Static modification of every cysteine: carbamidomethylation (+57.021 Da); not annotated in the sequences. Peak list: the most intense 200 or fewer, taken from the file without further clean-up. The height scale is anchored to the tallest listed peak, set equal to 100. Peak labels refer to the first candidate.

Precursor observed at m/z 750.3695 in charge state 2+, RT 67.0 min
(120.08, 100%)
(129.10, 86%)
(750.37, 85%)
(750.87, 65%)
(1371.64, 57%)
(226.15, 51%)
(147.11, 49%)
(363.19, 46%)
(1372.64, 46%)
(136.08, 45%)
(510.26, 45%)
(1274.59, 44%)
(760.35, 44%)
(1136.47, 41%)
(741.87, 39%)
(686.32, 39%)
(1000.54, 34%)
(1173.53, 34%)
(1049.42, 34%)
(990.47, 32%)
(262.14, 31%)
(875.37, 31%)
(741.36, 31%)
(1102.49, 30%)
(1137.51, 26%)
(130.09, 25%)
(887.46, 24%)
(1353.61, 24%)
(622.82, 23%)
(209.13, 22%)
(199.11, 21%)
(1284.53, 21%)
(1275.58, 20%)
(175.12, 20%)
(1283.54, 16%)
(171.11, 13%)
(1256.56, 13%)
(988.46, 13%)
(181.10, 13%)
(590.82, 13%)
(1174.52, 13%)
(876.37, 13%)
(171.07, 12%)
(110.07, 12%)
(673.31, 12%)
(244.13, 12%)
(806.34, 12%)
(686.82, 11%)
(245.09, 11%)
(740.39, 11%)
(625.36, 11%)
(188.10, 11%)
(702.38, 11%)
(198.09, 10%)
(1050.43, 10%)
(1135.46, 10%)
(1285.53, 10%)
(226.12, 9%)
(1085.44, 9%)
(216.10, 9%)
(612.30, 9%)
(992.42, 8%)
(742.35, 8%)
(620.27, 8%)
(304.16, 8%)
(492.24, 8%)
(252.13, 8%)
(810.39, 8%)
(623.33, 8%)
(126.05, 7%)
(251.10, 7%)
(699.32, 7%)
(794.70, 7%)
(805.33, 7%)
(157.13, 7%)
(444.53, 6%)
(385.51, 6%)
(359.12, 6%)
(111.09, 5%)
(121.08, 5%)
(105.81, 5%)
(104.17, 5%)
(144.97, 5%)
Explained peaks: 120.08 immonium F, 129.10 y1-18, 750.37 precursor(2+), 750.87 precursor(2+)+i, 1371.64 y12, 226.15 b2, 147.11 y1, 363.19 y3, 1372.64 y12+i, 136.08 immonium Y, 510.26 y4, 1274.59 y11, 760.35 y6, 741.87 precursor-17(2+), 686.32 y12(2+), 1173.53 y10, 990.47 b9, 262.14 y2, 875.37 y7, 741.36 precursor-18(2+), 1102.49 y9, 130.09 y1-17, 1353.61 b12, 209.13 b2-17, 199.11 int(PT), 1275.58 y11+i, 171.11 int(PT-28), 1256.56 y11-18, 988.46 y8, 181.10 int(PT-18), 1174.52 y10+i, 673.31 y5, 244.13 y2-18, 686.82 y12(2+)+i, 740.39 b7, 625.36 b6, 742.35 y6-18, 492.24 y4-18, 810.39 b8-17, 251.10 int(SY), 121.08 immonium F+i
Sequences that fit:
1. KPTANLDSYFTDK [high, 99%]
Modifications: none
Calculated mass: 1498.7304 Da
Precursor mass error: -3.9 ppm
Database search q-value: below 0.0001

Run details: Sample origin: Mytilus edulis. Sample details: material: digestive gland mitochondria; extract: phosphoprotein enrichment; treatment: normoxic control. Enzyme: trypsin. What were the spectra measured on? Q Exactive.